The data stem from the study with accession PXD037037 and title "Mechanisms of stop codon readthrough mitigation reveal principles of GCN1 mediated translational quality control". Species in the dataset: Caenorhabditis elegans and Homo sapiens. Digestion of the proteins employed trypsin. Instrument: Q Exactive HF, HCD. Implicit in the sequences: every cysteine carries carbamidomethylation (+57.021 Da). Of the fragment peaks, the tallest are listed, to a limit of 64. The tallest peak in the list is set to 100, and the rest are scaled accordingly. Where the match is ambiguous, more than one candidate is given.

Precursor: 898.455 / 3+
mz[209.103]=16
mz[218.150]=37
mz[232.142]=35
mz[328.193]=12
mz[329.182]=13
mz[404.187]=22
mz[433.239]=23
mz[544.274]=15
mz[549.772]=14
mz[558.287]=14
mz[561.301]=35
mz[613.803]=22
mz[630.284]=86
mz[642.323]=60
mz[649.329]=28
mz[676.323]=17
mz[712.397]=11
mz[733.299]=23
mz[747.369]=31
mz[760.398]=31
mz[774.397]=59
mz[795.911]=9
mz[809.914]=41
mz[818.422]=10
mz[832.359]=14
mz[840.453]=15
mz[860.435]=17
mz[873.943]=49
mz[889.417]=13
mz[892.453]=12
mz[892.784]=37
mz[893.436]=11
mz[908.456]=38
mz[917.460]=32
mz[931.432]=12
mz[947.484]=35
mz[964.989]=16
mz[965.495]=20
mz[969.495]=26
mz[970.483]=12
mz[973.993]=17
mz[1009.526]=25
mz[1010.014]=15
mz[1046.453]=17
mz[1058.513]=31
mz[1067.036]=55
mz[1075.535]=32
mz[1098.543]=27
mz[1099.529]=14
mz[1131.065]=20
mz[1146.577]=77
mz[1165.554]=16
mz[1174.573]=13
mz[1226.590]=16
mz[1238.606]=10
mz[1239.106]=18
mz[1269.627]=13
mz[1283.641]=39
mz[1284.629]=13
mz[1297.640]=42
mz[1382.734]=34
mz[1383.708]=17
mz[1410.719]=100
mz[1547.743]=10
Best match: LERELAGAEEQALHAQSIADQSQAK
Probability: 99%
Other contenders: none found
Mods: none
Elemental formula: C112H185N35O42
Monoisotopic mass: 2692.3416 Da
Cleavages seen: 17 of 24
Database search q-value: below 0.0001
Source protein: Lamin-1 (lmn-1, Q21443)
Observed mass: 2692.343 Da
Stretches of unproven order: L1-A6, G7-A8, A24-K25
Ion assignments:
- internal-HA, 209.103
- y2, 218.150
- y3-17, 329.182
- y4, 433.239
- y5-17, 544.274
- b10(2+), 549.772
- y5, 561.301
- b11(2+), 613.803
- y12(2+), 642.323
- b12(2+), 649.329
- y6, 676.323
- b6, 712.397
- y7, 747.369
- b14(2+), 774.397
- b15(2+), 809.914
- b8, 840.453
- y8, 860.435
- b16(2+), 873.943
- precursor-18(3+), 892.453
- precursor-17(3+), 892.784
- b17-18(2+), 908.456
- b17(2+), 917.460
- y9, 947.484
- b18-18(2+), 964.989
- b18-17(2+), 965.495
- b9, 969.495
- b18(2+), 973.993
- b19(2+), 1009.526
- y10-17, 1058.513
- b20(2+), 1067.036
- y10, 1075.535
- b10, 1098.543
- b21(2+), 1131.065
- y11, 1146.577
- b22-18(2+), 1165.554
- b22(2+), 1174.573
- b11, 1226.590
- b23(2+), 1238.606
- b23(2+) M+1, 1239.106
- y12, 1283.641
- b12, 1297.640
- a13, 1382.734
- b13, 1410.719